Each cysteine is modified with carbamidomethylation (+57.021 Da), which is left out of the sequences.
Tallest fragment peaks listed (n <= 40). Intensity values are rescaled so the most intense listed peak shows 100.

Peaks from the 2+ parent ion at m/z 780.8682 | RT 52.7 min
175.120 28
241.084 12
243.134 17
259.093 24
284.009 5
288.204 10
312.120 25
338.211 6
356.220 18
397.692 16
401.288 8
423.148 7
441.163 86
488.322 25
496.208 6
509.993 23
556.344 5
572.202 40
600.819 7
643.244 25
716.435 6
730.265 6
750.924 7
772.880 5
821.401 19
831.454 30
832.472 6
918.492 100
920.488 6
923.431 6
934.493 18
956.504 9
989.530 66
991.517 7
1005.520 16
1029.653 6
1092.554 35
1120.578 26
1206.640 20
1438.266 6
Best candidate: (-17.03)-QAEEMASDDLSLIR
Confidence: 0.99
Precursor error: +5.2 ppm
Source protein: Baculoviral IAP repeat-containing protein 2 (BIRC2, Q13490)
Location: 449-462
Explained peaks: y1 = 175.12, internal EE-H2O = 241.08, internal EE = 259.09, y2 = 288.20, b3 = 312.12, y3 = 401.29, b4-H2O = 423.15, b4 = 441.16, y4 = 488.32, b5 = 572.20, b6 = 643.24, y6 = 716.44, b7 = 730.27, y7 = 831.45, y8 = 918.49, y9 = 989.53, y10 = 1120.58

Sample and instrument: Sample species: Homo sapiens. Digestion enzyme: trypsin. Fragmentation = HCD.